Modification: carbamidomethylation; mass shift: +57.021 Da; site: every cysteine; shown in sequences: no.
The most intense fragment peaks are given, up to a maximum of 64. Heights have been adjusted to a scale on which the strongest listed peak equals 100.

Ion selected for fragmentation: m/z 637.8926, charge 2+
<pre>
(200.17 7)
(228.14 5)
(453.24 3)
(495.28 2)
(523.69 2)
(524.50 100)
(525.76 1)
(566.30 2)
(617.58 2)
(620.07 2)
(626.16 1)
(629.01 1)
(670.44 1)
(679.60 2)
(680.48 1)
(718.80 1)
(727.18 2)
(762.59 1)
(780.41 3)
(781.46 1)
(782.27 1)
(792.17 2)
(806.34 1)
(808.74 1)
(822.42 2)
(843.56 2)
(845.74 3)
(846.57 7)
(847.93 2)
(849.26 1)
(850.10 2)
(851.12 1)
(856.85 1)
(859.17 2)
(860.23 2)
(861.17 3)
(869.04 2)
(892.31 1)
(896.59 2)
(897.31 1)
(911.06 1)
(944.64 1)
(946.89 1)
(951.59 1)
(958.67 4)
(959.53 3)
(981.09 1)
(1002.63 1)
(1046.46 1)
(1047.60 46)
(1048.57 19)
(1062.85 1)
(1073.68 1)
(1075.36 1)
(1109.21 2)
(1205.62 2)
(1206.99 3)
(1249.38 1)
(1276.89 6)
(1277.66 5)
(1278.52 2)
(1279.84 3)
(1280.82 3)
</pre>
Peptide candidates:
1. NIPGITLLNVSK[+6.0201]: moderate, 70%
2. other: very weak, 30%
Measured neutral mass: 1273.771 Da
Matched peaks:
200.17: a(2)
228.14: b(2)
453.24: y(4)
524.50: y(10)^2
780.41: y(7)
781.46: y(7)+i
822.42: b(8)
1047.60: y(10)
1048.57: y(10)+i

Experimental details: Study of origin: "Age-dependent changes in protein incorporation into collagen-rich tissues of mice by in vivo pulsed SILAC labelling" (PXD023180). Sampled organism(s): Mus musculus. The digestion used trypsin. Peptide fragmentation: CID. The fragment scans are low resolution (about ±0.5 m/z).